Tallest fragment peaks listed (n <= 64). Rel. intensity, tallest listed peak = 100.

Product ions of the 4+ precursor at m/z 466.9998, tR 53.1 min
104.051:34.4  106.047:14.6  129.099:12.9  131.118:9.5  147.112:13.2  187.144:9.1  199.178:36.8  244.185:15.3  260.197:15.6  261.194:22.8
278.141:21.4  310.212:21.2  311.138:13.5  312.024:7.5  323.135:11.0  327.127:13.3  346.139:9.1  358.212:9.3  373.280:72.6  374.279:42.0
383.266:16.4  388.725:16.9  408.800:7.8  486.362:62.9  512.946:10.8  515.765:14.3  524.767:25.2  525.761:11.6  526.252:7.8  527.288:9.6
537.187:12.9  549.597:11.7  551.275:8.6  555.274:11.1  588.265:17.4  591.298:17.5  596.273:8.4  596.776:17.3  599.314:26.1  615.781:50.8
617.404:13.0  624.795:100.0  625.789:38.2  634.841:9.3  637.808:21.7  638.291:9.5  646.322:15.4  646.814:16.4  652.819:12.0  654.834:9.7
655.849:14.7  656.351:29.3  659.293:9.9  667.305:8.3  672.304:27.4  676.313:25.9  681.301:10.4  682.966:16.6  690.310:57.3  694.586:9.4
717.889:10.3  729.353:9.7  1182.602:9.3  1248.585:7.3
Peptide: ESQPLLGTVIDGMLLLK plus a calcium ion in place of two protons (+37.947 Da), site not determined
Probability correct: 0.40
Next best: another sequence or form (0.60)
Neutral mass: 1863.970 Da
Fragment ions:
immonium M: 104.051
y1: 147.112
y3^2: 187.144
y2: 260.197
b3-H2O: 327.127
y3: 373.280
y4: 486.362
b5: 555.274
y11^2: 599.314
y5: 617.404
y12^2: 655.849
b12: 1248.585

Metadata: The specimen is from Homo sapiens. Sample details: strain: HepaRG; material: differentiated HepaRG cells. The peptides come from proteins digested with trypsin. These spectra were measured on 6550 iFunnel Q-TOF LC/MS.